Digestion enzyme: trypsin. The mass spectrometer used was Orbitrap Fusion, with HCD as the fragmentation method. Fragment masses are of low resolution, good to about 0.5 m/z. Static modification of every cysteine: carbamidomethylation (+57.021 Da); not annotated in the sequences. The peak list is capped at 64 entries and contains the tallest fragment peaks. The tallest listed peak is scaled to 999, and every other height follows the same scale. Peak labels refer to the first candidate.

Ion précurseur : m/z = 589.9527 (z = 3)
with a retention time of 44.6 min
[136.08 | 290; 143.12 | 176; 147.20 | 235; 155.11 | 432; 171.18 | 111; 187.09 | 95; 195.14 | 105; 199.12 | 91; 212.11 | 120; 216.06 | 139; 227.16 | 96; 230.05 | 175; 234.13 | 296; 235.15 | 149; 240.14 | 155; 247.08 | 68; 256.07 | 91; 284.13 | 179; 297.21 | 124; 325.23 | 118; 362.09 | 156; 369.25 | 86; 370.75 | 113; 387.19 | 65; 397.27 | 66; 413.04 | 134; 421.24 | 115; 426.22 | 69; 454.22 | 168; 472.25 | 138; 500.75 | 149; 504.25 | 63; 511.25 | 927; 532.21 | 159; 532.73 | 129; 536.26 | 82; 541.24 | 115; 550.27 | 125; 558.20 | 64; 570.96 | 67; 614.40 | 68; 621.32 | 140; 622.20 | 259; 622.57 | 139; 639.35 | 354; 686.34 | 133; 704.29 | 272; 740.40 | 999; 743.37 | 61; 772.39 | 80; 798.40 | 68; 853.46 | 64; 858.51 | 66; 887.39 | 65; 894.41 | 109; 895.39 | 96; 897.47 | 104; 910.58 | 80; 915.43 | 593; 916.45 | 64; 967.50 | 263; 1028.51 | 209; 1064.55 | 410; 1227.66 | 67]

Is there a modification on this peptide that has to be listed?
No, there is none to report.

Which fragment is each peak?
147.20 (y1); 234.13 (y2); 397.27 (y3); 199.12 (y3^2+); 454.22 (y4); 511.25 (y5); 639.35 (y6); 740.40 (y7); 370.75 (y7^2+); 853.46 (y8); 910.58 (y9); 967.50 (y10); 1064.55 (y11); 1227.66 (y12); 614.40 (y12^2+); 570.96 (y16^3+); 155.11 (b2); 284.13 (b3); 413.04 (b4); 541.24 (b5); 704.29 (b6); 858.51 (b8); 915.43 (b9); 1028.51 (b10); 216.06 (y2-H2O); 621.32 (y6-H2O); 798.40 (y15-H2O^2+); 897.47 (b9-H2O); 887.39 (a9); 256.07 (a3 or y5^2+); 686.34 (b6-H2O or b14^2+); 136.08 (Y immonium); 916.45 (b9 isotope)

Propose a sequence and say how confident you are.
GPEEKYPGGITQGGYSK
How sure: almost certain